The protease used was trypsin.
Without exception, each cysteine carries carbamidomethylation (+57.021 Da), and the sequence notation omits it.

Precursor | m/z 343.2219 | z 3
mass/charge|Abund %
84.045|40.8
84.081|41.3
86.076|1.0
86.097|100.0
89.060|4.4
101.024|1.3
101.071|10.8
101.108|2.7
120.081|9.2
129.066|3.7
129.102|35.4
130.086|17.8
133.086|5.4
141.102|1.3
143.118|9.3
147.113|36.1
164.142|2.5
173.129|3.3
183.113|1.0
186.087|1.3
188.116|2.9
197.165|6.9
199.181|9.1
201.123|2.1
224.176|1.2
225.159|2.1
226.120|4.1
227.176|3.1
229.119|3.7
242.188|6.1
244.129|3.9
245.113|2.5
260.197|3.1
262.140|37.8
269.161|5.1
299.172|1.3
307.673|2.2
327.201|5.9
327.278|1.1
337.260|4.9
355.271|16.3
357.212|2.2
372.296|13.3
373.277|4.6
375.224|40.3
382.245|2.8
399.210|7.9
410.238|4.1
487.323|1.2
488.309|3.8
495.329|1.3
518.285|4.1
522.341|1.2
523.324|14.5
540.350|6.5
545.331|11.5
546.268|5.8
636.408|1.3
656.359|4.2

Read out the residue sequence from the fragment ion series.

Charge 3+ and m/z 343.2219 put the neutral mass of the precursor at 1026.644 Da.

y ions, from the C-terminus, starting at water plus a proton (19.018):
y1 147.113: +128.095 = K
y2 262.140: +115.027 = D
y3 375.224: +113.084 = L/I
y4 488.309: +113.085 = L/I
y5 545.331: +57.022 = G
From the last y ion up to MH+: 482.32 = an open gap

b ladder from the N-terminus, baseline proton = 1.007:
b2 242.188: +241.181 = a gap that fits K + L/I (order open)
b3 355.271: +113.083 = L/I
b5 540.350: +185.079 = a gap that fits A + N, or G + Q (order open)

b 355.271 plus y 545.331 differs from the neutral mass plus two protons by 128.06 = Q

So far the sequence reads [gap 241.181]LQGLLDK, with masses in place of the unread parts. L is written for L/I.

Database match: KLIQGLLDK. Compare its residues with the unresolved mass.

KL weighs 241.179, for the gap of 241.181.
Total: 1026.644 Da calculated, 1026.644 Da from the precursor.

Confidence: 99%
Annotated peaks: 147.113 y1, 262.140 y2, 375.224 y3, 188.116 y3^2, 488.309 y4, 545.331 y5, 242.188 b2, 355.271 b3, 540.350 b5, 129.102 y1-H2O, 130.086 y1-NH3, 244.129 y2-H2O, 245.113 y2-NH3, 357.212 y3-H2O, 656.359 y6-NH3, 224.176 b2-H2O, 225.159 b2-NH3, 337.260 b3-H2O, 522.341 b5-H2O, 523.324 b5-NH3, 636.408 b6-NH3, 101.108 a1, 327.278 a3, 186.087 int(QG), 199.181 int(LI-CO), 201.123 int(LD-CO), 227.176 int(LI), 229.119 int(LD), 299.172 int(IQG), 84.045 imm(Q-NH3), 84.081 imm(K-NH3), 86.097 imm(L/I), 101.071 imm(Q)